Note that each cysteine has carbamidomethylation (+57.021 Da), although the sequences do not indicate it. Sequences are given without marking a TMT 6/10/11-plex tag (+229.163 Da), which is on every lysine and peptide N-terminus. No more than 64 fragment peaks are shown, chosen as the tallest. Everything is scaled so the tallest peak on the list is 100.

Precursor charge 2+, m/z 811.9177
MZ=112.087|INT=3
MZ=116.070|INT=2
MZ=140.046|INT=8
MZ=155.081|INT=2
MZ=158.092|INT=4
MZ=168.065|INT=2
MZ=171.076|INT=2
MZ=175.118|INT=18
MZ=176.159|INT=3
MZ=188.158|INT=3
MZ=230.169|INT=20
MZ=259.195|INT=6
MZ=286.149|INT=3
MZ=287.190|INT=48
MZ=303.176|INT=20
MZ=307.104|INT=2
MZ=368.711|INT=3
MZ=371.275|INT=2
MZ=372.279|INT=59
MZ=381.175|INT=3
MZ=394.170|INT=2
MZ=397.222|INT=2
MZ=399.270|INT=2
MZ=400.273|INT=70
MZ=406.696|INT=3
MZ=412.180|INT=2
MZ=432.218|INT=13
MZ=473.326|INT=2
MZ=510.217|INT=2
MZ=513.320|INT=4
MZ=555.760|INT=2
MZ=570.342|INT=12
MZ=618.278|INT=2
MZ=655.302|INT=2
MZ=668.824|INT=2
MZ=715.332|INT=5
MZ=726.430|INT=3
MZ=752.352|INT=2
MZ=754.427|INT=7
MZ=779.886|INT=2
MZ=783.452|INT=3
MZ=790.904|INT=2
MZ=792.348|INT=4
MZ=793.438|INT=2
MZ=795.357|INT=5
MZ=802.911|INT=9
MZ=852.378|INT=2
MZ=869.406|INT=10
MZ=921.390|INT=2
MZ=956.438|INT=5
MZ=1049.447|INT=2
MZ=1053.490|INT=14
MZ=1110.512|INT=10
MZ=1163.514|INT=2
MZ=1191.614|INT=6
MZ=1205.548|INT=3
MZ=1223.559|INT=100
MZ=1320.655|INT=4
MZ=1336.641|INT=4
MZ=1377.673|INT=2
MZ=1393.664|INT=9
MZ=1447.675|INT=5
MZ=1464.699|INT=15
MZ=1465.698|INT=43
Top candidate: GLP(+15.99)GPSGPPGEEGAR, fairly confident
Formula: C66[13C]4H112N19[15N]O24 | Theoretical neutral mass: 1621.8263 Da | Share of listed intensity explained: 80% | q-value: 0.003 | Observed mass: 1621.821 Da
Fragment annotation: 112.087 is Imm-R-NH3; 155.081 is int GP; 158.092 is y1-NH3; 171.076 is int P(+15.99)G; 175.118 is y1; 230.169 is whole tag; 259.195 is a1; 286.149 is y3-NH3; 287.190 is b1; 303.176 is y3; 372.279 is a2; 381.175 is int PPGE; 400.273 is b2; 406.696 is y8++; 412.180 is int P(+15.99)GPSG; 432.218 is y4; 510.217 is int PPGEE; 513.320 is b3; 555.760 is y12++; 570.342 is b4; 618.278 is y6; 668.824 is y14++; 715.332 is y7; 726.430 is a6; 754.427 is b6; 793.438 is b7-H2O; 795.357 is y8-NH3; 802.911 is precursor-H2O++; 852.378 is y9-NH3; 869.406 is y9; 956.438 is y10; 1053.490 is y11; 1110.512 is y12; 1191.614 is b11; 1205.548 is y13-H2O; 1223.559 is y13; 1320.655 is b12; 1336.641 is y14; 1377.673 is b13

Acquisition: Source species: Nematostella vectensis. The sample: material: decellularized mesoglea (extracellular matrix). Protease: trypsin. Source instrument: Q Exactive.